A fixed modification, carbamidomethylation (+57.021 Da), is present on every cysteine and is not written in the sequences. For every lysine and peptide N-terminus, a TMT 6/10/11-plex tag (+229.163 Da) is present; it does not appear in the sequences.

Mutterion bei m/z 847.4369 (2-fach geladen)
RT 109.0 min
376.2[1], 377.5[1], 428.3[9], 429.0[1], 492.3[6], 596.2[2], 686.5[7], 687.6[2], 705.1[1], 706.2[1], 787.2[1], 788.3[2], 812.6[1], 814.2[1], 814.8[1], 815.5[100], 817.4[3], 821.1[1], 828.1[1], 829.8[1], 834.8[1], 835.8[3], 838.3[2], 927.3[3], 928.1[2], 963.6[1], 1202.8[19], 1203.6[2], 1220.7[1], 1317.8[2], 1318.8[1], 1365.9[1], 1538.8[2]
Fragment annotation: y3+ at 596.2, y9+ at 1202.8, b2+ at 492.3, y9+ iso1 at 1203.6
Leading candidate: M[Oxidation]DPSGFFAGYK (confidence 0.90)
Mods: oxidation on M1
Formula: C73[13C]8H118N14[15N]2O21S
Precursor error: +0.3 ppm
Explained intensity: 16%
From protein: Proteasome subunit alpha type-6-B (PAPYR_4888, A0ABQ8UIP3)
Residues: 1825-1835
Taxon: Paratrimastix pyriformis
Observed mass: 1692.859 Da

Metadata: The sample under study is from Paratrimastix pyriformis. Sample details: material: cells; tmt channels: differential centrifugation subcellular fractions (LOPIT). The digesting enzyme was trypsin. Fragmentation: CID; instrument: Orbitrap Fusion. Fragment m/z values are accurate only to about 0.5.